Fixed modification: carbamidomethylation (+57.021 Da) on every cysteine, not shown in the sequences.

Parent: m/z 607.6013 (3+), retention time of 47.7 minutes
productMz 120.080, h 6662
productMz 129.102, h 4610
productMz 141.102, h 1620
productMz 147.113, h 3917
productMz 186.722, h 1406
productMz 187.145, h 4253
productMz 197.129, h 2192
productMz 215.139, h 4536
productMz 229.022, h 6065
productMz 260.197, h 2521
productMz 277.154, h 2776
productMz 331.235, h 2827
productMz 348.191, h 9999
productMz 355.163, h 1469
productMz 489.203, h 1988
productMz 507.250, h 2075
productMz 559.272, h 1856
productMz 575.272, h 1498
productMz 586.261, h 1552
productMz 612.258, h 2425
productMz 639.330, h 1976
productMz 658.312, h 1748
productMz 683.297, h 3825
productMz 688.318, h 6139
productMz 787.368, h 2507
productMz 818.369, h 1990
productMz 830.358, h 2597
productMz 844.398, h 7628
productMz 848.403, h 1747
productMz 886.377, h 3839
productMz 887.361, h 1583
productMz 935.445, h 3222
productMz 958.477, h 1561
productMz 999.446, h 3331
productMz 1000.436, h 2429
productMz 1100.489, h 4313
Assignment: APQEADAFM(+15.99)GVESGHMK (very strong, 99%)
PTMs: oxidation on M9
Molecular formula: C76H117N21O27S2
Calculated monoisotopic mass: 1819.7869 Da
Error: -2.7 ppm
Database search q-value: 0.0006
Source protein: Microtubule-associated protein 2 (MAP2, P11137)
Position in protein: 1084-1100
Taxon: Homo sapiens
Neutral mass: 1819.782 Da
Stretches of unproven order: A1-D6, S13-M16
Annotated peaks:
120.080 → immonium F
129.102 → y1-H2O
141.102 → a2
147.113 → y1
355.163 → int. PQE
559.272 → y5
612.258 → b6
683.297 → b7
688.318 → y6
787.368 → y7
830.358 → b8
844.398 → y8

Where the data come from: This sample is of Homo sapiens origin. Experimental condition: material: frontal cortex; clinical group: Alzheimer's disease. Digestion: trypsin. Tandem mass spectra were obtained on Orbitrap Eclipse by means of HCD fragmentation.